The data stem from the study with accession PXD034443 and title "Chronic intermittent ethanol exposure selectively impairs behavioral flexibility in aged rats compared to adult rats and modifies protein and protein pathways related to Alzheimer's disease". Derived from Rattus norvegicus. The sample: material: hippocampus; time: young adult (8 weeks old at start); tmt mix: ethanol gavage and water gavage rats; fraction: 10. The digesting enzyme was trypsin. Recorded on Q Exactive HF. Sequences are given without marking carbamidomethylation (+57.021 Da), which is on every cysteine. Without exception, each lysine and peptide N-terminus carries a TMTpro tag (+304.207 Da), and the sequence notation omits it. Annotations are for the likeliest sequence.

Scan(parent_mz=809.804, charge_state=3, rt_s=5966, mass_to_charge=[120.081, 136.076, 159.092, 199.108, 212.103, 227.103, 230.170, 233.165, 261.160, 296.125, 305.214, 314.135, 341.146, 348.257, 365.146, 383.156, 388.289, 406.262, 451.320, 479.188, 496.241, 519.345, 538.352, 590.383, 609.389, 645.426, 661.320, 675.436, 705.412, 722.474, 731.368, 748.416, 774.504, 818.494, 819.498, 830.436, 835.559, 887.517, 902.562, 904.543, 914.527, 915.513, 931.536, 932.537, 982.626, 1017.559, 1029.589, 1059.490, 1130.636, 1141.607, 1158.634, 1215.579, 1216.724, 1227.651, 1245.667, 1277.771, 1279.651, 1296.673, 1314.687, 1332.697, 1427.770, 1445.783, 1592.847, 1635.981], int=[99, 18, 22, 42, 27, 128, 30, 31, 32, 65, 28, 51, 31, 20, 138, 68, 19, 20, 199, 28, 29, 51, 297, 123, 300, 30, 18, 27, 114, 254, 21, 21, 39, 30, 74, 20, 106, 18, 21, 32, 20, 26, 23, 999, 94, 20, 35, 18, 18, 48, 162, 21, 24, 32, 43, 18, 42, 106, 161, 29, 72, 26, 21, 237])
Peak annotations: imm F = 120.081; internal PE-CO = 199.108; internal NP = 212.103; internal PE = 227.103; internal LF-CO = 233.165; internal LF = 261.160; internal PES-H2O = 296.125; tag ion = 305.214; internal PES = 314.135; internal NPE = 341.146; b1 = 406.262; y1 = 451.320; b2 = 519.345; y2 = 538.352; b3 = 590.383; y3 = 609.389; internal PESSLF = 661.320; b4 = 705.412; y4 = 722.474; b5 = 818.494; y5 = 835.559; a6 = 904.543; b6-H2O = 914.527; b6-NH3 = 915.513; b6 = 932.537; y6 = 982.626; b7 = 1029.589; a8 = 1130.636; b8-NH3 = 1141.607; b8 = 1158.634; b9-H2O = 1227.651; b9 = 1245.667; b10-H2O = 1314.687; b10 = 1332.697; b11-H2O = 1427.770; b11 = 1445.783; b12 = 1592.847
Best hit: TLAN(+0.98)LNPESSLFIIASK (confidence 99%)
Mods: deamidation on N4
Elemental formula: C98[13C]14H185N21[15N]4O33
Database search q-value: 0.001
Source protein: Glucose-6-phosphate isomerase (Gpi, Q6P6V0)
Protein positions: 195-211
Organism: Rattus norvegicus
Neutral mass: 2426.390 Da
Order not shown by the fragments: none